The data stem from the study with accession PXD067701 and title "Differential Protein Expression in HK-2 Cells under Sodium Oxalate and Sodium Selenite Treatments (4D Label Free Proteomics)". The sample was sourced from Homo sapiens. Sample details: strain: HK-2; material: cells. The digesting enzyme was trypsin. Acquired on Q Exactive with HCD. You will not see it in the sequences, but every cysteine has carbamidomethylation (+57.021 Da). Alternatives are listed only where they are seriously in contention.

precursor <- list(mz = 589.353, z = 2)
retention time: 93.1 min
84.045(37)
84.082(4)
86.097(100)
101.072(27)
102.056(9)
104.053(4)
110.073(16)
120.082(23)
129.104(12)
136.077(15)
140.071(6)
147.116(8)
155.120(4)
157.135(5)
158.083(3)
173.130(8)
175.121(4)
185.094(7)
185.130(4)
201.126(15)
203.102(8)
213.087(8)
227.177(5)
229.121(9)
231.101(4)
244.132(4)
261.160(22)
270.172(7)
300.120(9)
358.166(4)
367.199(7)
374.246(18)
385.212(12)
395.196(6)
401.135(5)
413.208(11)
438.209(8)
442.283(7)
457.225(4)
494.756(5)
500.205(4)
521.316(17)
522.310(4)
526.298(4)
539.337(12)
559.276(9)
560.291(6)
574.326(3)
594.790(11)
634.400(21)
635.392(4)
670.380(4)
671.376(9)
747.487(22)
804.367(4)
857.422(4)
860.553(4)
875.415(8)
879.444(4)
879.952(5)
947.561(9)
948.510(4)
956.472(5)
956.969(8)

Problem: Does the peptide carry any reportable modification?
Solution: The answer is no.

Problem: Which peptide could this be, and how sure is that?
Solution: ETSIILFLNK
Conf.: very high

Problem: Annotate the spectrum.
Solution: 86.097 [immonium L/I]; 84.045 [immonium E-H2O]; 120.082 [immonium F]; 261.160 [y2]; 747.487 [y6]; 634.400 [y5]; 374.246 [y3]; 521.316 [y4]; 201.126 [int. SI]; 129.104 [y1-H2O]; 413.208 [b4-H2O]; 300.120 [b3-H2O]; 102.056 [a1]; 213.087 [b2-H2O]; 147.116 [y1]; 173.130 [int. SI-CO]; 203.102 [a2]; 227.177 [int. II]; 526.298 [b5-H2O]; 84.082 [immonium K-NH3]; 244.132 [y2-NH3]; 231.101 [b2]

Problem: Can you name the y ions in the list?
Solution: y1, y2, y3, y4, y5 and y6.

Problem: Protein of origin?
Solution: Guanine nucleotide-binding protein G(i) subunit alpha-3 (GNAI3, P08754), residues 261 to 270.

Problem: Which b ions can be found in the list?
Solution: b2.

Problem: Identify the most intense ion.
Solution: m/z: 86.097 | Ion: immonium L/I | Description: the immonium ion of leucine or isoleucine